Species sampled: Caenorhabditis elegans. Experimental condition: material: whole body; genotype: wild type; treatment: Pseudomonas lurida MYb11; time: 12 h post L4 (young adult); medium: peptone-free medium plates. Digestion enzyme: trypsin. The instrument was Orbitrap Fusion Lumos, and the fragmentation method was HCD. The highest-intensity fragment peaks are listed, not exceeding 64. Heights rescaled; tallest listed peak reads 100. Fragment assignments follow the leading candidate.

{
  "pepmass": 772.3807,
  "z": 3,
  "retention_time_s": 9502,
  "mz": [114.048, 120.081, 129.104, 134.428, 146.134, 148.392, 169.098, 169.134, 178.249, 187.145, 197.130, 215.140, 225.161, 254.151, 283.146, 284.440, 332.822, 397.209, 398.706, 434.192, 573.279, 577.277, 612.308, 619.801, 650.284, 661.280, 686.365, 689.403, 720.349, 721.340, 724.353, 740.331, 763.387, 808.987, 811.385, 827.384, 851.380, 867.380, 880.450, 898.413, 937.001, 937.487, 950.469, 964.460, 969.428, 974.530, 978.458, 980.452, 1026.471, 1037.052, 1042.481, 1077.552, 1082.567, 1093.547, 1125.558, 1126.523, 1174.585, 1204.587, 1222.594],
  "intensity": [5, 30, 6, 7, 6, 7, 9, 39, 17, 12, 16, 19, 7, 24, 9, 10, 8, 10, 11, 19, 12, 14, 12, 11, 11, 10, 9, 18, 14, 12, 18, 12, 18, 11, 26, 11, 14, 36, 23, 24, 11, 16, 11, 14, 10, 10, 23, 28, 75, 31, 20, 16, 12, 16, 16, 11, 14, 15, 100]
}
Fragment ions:
- y5, 577.277
- y6, 724.353
- y7, 811.385
- y8, 898.413
- y9, 969.428
- y10, 1026.471
- y11, 1125.558
- y12, 1222.594
- b5, 573.279
- b6, 720.349
- b7, 867.380
- b8, 980.452
- b9, 1093.547
- y12-H2O, 1204.587
- internal PV-CO, 169.134
- internal PV, 197.130
- internal PVG, 254.151
- Imm-F, 120.081
Peptide call: LAMQEFM(+15.99)ILPVGASSFAEAMR [95%]
PTMs: oxidation on M7
Elemental formula: C102H163N25O30S3
Calculated mass: 2314.1160 Da
Mass error: +1.9 ppm
Intensity explained: 49%
Protein: Enolase (enol-1, Q27527)
Observed mass: 2314.120 Da
Order not shown by the fragments: L1-E5, A17-R21